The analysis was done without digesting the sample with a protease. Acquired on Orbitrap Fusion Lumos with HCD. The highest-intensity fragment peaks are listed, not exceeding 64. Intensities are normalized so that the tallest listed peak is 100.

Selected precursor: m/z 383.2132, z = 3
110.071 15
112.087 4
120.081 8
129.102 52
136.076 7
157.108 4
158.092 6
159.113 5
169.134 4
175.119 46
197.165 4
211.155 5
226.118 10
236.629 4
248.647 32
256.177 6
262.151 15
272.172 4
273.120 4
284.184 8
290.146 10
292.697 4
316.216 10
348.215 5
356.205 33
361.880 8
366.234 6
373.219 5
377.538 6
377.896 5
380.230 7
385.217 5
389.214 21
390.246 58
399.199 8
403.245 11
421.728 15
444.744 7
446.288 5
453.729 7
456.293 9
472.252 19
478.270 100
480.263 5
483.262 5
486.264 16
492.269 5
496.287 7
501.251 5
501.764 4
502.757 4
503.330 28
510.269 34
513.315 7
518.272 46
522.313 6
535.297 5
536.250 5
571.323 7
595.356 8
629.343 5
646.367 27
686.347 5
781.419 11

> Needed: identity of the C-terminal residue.
Arginine, written R.

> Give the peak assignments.
* 175.12 = y(1)
* 290.15 = y(2)
* 389.21 = y(3)
* 536.25 = y(4)
* 453.73 = y(7)^2
* 510.27 = y(8)^2
* 513.32 = b(4)
* 157.11 = y(1)-H2O
* 158.09 = y(1)-NH3
* 273.12 = y(2)-NH3
* 472.25 = y(4)-CH4SO
* 571.32 = y(5)-CH4SO
* 686.35 = y(6)-CH4SO
* 421.73 = y(7)-CH4SO^2
* 478.27 = y(8)-CH4SO^2
* 496.29 = b(4)-NH3
* 248.65 = b(4)-NH3^2
* 595.36 = b(5)-NH3
* 361.88 = p-CH4SO^3
* 377.54 = p-NH3^3
* 385.22 = internal-LRD
* 112.09 = immonium R-NH3

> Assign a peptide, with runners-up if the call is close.
  KLRDVM[Oxidation]VDR, probability 99%
Apparently also in the isolation window: RVFDKIKSR/3 at m/z 383.57, with b(2) 256.18, y(2) 262.15, y(3) 390.25, b(3) 403.25, y(4) 503.33, b(4) 518.27, b(5) 646.37